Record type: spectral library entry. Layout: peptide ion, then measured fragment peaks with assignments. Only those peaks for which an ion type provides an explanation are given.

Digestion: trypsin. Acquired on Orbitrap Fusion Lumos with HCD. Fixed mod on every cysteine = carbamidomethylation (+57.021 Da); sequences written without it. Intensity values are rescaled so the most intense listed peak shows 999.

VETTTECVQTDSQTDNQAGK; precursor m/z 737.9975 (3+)
(129.103, 864) "y1-H2O"
(130.086, 104) "y1-NH3"
(133.043, 128) "C(cam) immonium"
(147.113, 214) "y1"
(186.124, 100) "y2-H2O"
(201.124, 457) "a2"
(204.134, 256) "y2"
(229.119, 376) "b2"
(275.172, 209) "y3"
(385.221, 346) "y4-H2O"
(403.230, 93) "y4"
(517.275, 170) "y5"
(628.275, 111) "y17 3+"
(632.300, 190) "y6"
(733.349, 999) "y7"
(803.326, 102) "b7-H2O"
(821.340, 115) "b7"
(844.385, 172) "y8-NH3"
(861.411, 136) "y8"
(948.440, 254) "y9"
(1063.466, 225) "y10"
(1146.510, 144) "y11-H2O"
(1164.518, 322) "y11"
(1292.573, 151) "y12"
How sure: near certain, 99%

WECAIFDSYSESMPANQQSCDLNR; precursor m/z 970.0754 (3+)
(120.081, 193) "F immonium"
(133.043, 40) "C(cam) immonium"
(136.076, 367) "Y immonium"
(141.103, 102) "internal-PA-CO"
(159.092, 215) "W immonium"
(169.098, 99) "internal-PA"
(175.119, 165) "y1"
(189.088, 47) "internal-SE-CO"
(199.071, 65) "internal-SE-H2O"
(216.099, 41) "internal-QS"
(217.082, 85) "internal-SE"
(232.076, 51) "internal-CA"
(243.109, 36) "internal-NQ"
(251.103, 63) "internal-SY"
(283.143, 82) "internal-PAN"
(286.104, 116) "internal-SES-H2O"
(288.135, 64) "a2"
(289.163, 85) "y2"
(304.114, 41) "internal-SES"
(316.131, 115) "b2"
(345.160, 86) "internal-CAI"
(361.118, 59) "internal-ECA"
(402.247, 210) "y3"
(411.199, 96) "internal-PANQ"
(474.205, 40) "internal-ECAI"
(476.160, 88) "b3"
(517.274, 85) "y4"
(539.254, 53) "internal-PANQQ"
(547.197, 116) "b4"
(632.291, 41) "a5"
(643.289, 81) "y11-NH3 2+"
(651.798, 202) "y11 2+"
(660.281, 146) "b5"
(677.307, 102) "y5"
(764.337, 351) "y6"
(807.349, 57) "b6"
(874.389, 39) "y7-H2O"
(875.371, 59) "y7-NH3"
(892.396, 211) "y7"
(922.378, 40) "b7"
(1003.429, 64) "y8-NH3"
(1020.455, 108) "y8"
(1117.478, 70) "y9-NH3"
(1134.497, 243) "y9"
(1188.504, 47) "y10-NH3"
(1205.536, 140) "y10"
(1285.568, 179) "y11-NH3"
(1302.588, 999) "y11"
(1433.623, 60) "y12"
(1434.618, 70) "y12 M+1"
(1520.662, 52) "y13"
How sure: near certain, 99%